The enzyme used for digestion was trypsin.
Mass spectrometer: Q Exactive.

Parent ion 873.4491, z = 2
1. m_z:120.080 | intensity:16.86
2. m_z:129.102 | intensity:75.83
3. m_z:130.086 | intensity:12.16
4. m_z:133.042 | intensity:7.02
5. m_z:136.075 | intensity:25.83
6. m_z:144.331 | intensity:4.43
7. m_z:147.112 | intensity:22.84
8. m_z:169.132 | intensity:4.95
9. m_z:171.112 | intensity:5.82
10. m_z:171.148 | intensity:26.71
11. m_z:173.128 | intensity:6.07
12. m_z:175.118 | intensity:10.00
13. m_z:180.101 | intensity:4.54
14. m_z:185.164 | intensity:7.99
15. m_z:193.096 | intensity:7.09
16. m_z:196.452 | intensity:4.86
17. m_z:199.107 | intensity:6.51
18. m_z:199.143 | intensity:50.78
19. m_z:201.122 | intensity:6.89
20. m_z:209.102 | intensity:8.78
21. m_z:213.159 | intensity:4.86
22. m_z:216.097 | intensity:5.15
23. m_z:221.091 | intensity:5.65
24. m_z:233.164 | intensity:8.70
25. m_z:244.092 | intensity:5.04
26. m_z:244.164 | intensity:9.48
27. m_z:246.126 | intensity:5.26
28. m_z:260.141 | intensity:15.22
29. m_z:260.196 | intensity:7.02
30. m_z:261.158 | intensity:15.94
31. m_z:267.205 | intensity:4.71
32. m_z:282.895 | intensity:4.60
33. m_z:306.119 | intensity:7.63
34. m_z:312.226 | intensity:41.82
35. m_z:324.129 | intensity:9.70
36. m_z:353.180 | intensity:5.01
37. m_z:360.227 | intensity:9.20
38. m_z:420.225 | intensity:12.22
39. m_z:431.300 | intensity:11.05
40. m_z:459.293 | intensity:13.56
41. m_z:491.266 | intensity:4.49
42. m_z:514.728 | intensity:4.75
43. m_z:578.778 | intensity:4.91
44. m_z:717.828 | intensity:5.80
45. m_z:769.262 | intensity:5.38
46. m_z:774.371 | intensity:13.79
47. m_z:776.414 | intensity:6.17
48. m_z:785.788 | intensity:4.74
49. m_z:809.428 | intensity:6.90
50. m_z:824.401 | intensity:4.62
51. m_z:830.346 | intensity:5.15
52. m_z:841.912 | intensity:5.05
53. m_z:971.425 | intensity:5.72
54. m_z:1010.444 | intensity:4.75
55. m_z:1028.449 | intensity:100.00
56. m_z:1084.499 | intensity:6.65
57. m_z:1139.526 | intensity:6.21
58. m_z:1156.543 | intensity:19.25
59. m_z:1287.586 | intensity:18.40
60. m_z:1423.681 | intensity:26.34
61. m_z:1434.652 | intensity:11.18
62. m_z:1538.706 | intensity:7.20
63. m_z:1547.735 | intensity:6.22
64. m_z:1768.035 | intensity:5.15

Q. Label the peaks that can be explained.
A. {"120.080": "F immonium", "129.102": "y(1)-H2O", "130.086": "y(1)-NH3", "133.042": "C(cam) immonium", "136.075": "Y immonium", "147.112": "y(1)", "171.112": "int PT-CO", "171.148": "a(2)", "185.164": "int VL-CO", "199.107": "int PT", "199.143": "b(2)", "213.159": "int VL", "233.164": "int LF-CO", "260.141": "int MK", "260.196": "y(2)", "261.158": "int LF", "312.226": "b(3)", "360.227": "int VLF", "420.225": "y(3)", "431.300": "a(4)", "459.293": "b(4)", "491.266": "int VLFM", "514.728": "y(8)++", "578.778": "y(9)++", "717.828": "y(11)++", "769.262": "int PTC[+57.0215]SYC[+57.0215]", "774.371": "y(12)++", "830.346": "y(6)", "1010.444": "y(8)-H2O", "1028.449": "y(8)", "1139.526": "y(9)-NH3", "1156.543": "y(9)", "1287.586": "y(10)", "1434.652": "y(11)", "1547.735": "y(12)"}

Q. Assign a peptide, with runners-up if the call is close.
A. VVLFMKPTC[+57.0215]SYC[+57.0215]IK (good)